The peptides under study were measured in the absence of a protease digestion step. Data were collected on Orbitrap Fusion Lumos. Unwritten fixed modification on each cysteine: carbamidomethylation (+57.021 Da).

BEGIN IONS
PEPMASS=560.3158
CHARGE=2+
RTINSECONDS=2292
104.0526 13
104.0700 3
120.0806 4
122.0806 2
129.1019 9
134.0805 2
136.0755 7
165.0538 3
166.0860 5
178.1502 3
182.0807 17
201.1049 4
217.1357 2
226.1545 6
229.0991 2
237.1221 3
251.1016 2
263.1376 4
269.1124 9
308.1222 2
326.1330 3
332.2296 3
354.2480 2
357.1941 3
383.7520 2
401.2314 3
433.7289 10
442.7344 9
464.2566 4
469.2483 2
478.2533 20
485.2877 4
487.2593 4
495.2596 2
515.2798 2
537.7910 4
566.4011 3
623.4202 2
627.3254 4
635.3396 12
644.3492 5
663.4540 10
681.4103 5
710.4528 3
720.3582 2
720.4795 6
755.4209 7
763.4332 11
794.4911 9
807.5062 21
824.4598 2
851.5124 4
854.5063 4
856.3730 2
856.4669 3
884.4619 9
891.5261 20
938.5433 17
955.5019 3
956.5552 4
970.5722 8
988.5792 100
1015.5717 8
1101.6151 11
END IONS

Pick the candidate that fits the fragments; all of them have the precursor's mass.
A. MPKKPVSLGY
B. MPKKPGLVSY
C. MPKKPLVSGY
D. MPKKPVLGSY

Option D. Ion matches (b and y): 10 for A, 11 for B, 11 for C and 14 for D.

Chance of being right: 99%
What each peak is: 182.0807 (y(1)) | 269.1124 (y(2)) | 326.1330 (y(3)) | 635.3396 (y(6)) | 763.4332 (y(7)) | 891.5261 (y(8)) | 988.5792 (y(9)) | 229.0991 (b(2)) | 357.1941 (b(3)) | 485.2877 (b(4)) | 681.4103 (b(6)) | 794.4911 (b(7)) | 851.5124 (b(8)) | 938.5433 (b(9)) | 251.1016 (y(2)-H2O) | 308.1222 (y(3)-H2O) | 970.5722 (y(9)-H2O) | 201.1049 (a(2)) | 226.1545 (internal PK) | 354.2480 (internal PKK) | 663.4540 (internal PKKPVL) | 104.0526 (imm M) | 136.0755 (imm Y)
Probable second peptide in the scan: MLRPEKEAF (2+, m/z 560.79): 166.0860 (y(1)) | 237.1221 (y(2)) | 401.2314 (b(3)) | 627.3254 (b(5)) | 720.3582 (y(6)) | 755.4209 (b(6)) | 884.4619 (b(7)) | 955.5019 (b(8))